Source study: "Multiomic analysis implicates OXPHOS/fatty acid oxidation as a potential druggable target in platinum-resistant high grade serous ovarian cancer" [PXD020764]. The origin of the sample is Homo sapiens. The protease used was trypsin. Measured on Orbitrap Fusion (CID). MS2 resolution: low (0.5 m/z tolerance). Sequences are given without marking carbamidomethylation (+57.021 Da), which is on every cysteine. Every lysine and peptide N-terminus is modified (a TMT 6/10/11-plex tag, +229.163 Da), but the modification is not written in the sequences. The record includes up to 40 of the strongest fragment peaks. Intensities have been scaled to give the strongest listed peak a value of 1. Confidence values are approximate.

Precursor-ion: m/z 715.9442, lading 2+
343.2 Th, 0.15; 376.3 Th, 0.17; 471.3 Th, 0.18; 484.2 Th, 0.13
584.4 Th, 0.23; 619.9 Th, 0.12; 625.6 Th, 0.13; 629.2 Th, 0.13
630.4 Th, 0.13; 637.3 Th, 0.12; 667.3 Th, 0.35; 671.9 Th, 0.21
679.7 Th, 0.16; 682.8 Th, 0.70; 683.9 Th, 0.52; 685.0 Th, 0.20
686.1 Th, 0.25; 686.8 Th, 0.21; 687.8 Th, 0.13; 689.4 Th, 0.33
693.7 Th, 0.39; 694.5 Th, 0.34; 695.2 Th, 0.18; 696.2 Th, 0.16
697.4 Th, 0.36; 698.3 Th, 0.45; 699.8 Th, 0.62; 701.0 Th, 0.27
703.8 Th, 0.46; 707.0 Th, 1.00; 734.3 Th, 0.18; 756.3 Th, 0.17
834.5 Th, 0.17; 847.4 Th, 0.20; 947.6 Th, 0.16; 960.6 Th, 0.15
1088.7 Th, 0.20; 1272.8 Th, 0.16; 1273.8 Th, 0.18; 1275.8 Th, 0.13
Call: LQILHIHTAR, confident
Modifications: only the fixed ones | Calculated monoisotopic mass: 1429.8721 Da | Error: +1.3 ppm | Intensity explained: 30% | Cleavages seen: 6 of 9 | Protein's organism: Homo sapiens | Order taken from the database: H7-R10
Interpreted peaks: precursor-18^2 = 707.0; b4 = 697.4; b3 = 584.4; y9 = 1088.7; y7 = 847.4; y6 = 734.3; b2 = 471.3; b5 = 834.5; b6 = 947.6; b1 = 343.2; y8 = 960.6; y4 = 484.2